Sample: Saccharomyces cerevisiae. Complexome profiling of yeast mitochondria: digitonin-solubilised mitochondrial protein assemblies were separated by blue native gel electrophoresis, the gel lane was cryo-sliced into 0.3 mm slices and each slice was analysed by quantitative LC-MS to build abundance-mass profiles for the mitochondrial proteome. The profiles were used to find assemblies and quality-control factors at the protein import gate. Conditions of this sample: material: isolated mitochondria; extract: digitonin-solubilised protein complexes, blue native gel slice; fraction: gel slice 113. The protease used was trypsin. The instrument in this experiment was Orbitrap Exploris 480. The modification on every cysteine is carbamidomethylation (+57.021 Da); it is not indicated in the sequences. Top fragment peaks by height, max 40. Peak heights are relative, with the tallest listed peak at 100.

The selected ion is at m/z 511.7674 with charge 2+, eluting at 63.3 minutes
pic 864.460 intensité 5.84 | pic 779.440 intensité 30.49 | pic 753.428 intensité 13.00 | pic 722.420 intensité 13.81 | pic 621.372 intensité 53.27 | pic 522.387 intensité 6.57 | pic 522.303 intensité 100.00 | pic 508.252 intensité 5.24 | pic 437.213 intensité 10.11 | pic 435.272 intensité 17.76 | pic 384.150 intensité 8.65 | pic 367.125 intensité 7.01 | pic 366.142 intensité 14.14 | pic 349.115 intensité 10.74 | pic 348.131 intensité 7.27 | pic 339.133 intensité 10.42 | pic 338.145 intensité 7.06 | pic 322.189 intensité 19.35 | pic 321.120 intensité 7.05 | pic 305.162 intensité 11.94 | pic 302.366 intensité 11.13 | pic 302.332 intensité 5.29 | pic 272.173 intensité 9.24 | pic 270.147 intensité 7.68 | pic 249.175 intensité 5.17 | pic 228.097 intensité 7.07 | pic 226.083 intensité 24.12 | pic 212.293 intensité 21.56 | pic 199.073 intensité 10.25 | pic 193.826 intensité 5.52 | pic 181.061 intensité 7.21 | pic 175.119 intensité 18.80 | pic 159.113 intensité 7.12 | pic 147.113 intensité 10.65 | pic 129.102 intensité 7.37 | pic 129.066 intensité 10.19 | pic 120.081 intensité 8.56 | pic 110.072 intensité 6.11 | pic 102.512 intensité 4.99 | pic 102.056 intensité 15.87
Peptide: ENGTVSIFR
Est. probability: 99%
Runners-up: none found
Theoretical neutral mass: 1021.5193 Da; Precursor mass error: +1.0 ppm; Matched intensity: 57%; Backbone bonds with an ion: 7 of 8; From protein: Aspartate--tRNA ligase, mitochondrial (MSD1, P15179); Location: 311-319; Species: Saccharomyces cerevisiae; Measured neutral mass: 1021.520 Da; Residues the ladder does not order: E1-N2
What each peak is:
- 175.119: y1
- 322.189: y2
- 435.272: y3
- 522.303: y4
- 621.372: y5
- 722.420: y6
- 779.440: y7
- 305.162: y2-NH3
- 226.083: b2-H2O
- 384.150: b4-H2O
- 102.056: a1
- 120.081: immonium F